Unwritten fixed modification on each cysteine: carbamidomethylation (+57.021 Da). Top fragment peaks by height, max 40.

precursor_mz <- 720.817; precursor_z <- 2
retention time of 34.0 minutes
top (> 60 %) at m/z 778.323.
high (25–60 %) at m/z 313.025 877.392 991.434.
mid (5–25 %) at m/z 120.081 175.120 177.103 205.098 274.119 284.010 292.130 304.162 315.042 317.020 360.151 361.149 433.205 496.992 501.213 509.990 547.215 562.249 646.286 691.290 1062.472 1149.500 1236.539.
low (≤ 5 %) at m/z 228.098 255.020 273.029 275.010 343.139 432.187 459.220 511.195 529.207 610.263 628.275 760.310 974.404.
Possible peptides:
- GFSSANVSEEEER	99%
Modifications: none; Matched intensity: 79%; Cleavages seen: 11 of 12; Protein: Uncharacterized protein C19orf44 (C19orf44, Q9H6X5); Residues: 237-249
Annotation:
120.081 immonium F
175.120 y1+
177.103 a2+
205.098 b2+
274.119 b3-H2O+
292.130 b3+
304.162 y2+
360.151 int(SSAN)
361.149 b4-H2O+
432.187 b5-H2O+
433.205 y3+
547.215 b6-NH3+
562.249 y4+
610.263 y11-NH3++
646.286 b7-NH3+
691.290 y5+
760.310 y6-H2O+
778.323 y6+
877.392 y7+
974.404 y8-NH3+
991.434 y8+
1062.472 y9+
1149.500 y10+
1236.539 y11+

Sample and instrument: The biological material was derived from Homo sapiens. Fragmentation = HCD.